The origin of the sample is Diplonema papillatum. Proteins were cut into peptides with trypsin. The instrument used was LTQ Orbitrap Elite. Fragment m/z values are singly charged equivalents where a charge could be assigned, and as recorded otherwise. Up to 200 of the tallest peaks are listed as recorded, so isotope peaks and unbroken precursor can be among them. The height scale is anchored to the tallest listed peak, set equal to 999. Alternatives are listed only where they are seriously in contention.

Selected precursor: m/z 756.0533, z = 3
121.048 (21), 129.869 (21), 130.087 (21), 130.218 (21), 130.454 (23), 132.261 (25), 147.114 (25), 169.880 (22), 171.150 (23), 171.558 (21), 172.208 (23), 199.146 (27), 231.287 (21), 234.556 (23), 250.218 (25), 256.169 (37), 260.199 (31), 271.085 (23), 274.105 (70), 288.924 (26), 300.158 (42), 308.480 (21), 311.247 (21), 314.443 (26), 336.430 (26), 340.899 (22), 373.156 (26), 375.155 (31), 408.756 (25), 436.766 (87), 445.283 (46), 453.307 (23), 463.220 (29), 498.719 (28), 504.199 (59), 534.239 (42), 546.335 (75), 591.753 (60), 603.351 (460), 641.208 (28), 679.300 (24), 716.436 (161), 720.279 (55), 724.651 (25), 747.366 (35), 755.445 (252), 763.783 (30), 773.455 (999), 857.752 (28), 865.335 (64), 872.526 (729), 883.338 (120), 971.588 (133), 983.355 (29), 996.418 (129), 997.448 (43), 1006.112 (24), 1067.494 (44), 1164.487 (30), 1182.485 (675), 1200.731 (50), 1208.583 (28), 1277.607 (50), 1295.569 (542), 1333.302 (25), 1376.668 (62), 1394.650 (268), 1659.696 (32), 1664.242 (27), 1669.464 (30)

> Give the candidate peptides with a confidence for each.
SGETEDTYIADLVVGLGTGQIK
Confidence: very strong, 99%
Lower-ranked matches: none

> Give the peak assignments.
773.46 = y8, 872.53 = y9, 1182.49 = b11, 1295.57 = b12, 603.35 = y6, 1394.65 = b13, 716.44 = y7, 971.59 = y10, 996.42 = b9, 883.34 = b8, 436.77 = y9^2, 546.34 = y5, 274.11 = b3, 865.34 = b8-H2O, 504.20 = b5, 720.28 = b7, 445.28 = y4, 300.16 = int IAD, 256.17 = int VVG, 260.20 = y2, 375.16 = b4, 1164.49 = b11-H2O, 463.22 = int YIAD, 199.15 = int VV, 147.11 = y1, 171.15 = int VV-CO, 130.09 = y1-NH3